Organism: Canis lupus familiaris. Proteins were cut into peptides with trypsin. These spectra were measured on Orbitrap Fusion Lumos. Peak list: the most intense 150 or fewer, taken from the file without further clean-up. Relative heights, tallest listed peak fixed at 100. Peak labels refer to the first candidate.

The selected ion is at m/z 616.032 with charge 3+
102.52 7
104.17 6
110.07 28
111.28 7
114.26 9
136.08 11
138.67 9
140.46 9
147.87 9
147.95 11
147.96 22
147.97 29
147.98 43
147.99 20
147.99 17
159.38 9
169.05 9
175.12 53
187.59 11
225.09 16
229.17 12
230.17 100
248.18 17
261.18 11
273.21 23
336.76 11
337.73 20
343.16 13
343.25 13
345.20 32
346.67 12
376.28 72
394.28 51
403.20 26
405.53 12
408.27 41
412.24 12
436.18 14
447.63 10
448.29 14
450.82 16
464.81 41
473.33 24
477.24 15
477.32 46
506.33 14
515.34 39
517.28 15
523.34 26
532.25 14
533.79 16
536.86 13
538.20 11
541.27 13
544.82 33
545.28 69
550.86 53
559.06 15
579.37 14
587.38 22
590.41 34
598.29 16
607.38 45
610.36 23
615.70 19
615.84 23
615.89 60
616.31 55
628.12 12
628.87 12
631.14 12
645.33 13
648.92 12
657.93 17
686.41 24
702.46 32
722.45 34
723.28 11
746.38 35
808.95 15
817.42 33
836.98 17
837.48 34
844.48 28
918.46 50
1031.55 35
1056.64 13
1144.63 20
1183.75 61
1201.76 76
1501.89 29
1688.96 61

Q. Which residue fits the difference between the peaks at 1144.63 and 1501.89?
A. The step is 357.26; lysine (K) with a TMT 6/10/11-plex tag has residue mass 357.26 and matches it.

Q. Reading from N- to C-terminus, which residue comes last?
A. Arginine (R).

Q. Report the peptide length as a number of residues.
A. A total of 12 residues.

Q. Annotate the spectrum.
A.
175.12: y1
230.17: intact tag
345.20: b1
403.20: y3
408.27: b3^2+
464.81: b4^2+
506.33: b5-H2O^2+
515.34: b5^2+
532.25: y4
550.86: b6^2+
610.36: precursor-NH3^3+
645.33: y5
648.92: b8-H2O^2+
657.93: b8^2+
702.46: b2
722.45: b9^2+
746.38: y6
817.42: y7
918.46: y8
1031.55: y9
1144.63: y10
1183.75: b7-H2O
1201.76: b7
1501.89: y11

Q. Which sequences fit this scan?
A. [TMT6plex]-DK[TMT6plex]ILTATIENNR
Conf.: 99%
Close rivals: none

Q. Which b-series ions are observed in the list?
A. b1, b2, b3, b4, b5, b6, b7, b8 and b9.